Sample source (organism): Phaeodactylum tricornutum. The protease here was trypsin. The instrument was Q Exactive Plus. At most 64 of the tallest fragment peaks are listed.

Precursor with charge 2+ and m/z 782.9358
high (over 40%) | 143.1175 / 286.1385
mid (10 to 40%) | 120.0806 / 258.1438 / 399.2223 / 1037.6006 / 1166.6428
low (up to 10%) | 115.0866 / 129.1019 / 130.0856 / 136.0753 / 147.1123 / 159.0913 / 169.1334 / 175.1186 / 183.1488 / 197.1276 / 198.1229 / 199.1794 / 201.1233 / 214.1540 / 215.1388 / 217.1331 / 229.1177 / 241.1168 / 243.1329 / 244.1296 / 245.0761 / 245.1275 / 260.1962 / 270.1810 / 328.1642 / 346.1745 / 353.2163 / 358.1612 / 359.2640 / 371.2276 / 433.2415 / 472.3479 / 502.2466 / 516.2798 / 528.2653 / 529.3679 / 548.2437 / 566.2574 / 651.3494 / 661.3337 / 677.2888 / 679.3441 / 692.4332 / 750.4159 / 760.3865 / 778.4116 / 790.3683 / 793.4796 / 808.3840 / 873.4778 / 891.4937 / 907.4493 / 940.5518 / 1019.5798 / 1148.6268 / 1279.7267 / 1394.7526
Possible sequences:
1) [Carbamidomethyl]-LDIEPFTYGLVLK (85%)
2) other (15%)
Molecular formula: C75H117N15O21
Precursor error: +1.4 ppm
Share of listed intensity explained: 81%
Bonds covered: 12 of 12
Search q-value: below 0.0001
Protein match: Large ribosomal subunit protein uL10-like insertion domain-containing protein (PTTT1_LOCUS16988, A0A8J9X1H6)
Species: Phaeodactylum tricornutum
Observed mass: 1563.857 Da
Order not fixed by the main ion series: none
Explained peaks: imm. F = 120.0806, y1-H2O = 129.1019, y1-NH3 = 130.0856, imm. Y = 136.0753, a1 = 143.1175, y1 = 147.1123, internal DI-CO = 201.1233, internal IE-CO = 215.1388, internal PF-CO = 217.1331, internal DI = 229.1177, internal IE = 243.1329, internal PF = 245.1275, a2 = 258.1438, y2 = 260.1962, internal GLV = 270.1810, b2 = 286.1385, internal PFT-H2O = 328.1642, internal PFT = 346.1745, internal DIE = 358.1612, y3 = 359.2640, a3 = 371.2276, b3 = 399.2223, internal YGLV = 433.2415, y4 = 472.3479, b4 = 528.2653, y5 = 529.3679, internal PFTYG = 566.2574, internal PFTYGL = 679.3441, y6 = 692.4332, y7 = 793.4796, y8 = 940.5518, y9 = 1037.6006, y10-H2O = 1148.6268, y10 = 1166.6428, y11 = 1279.7267, y12 = 1394.7526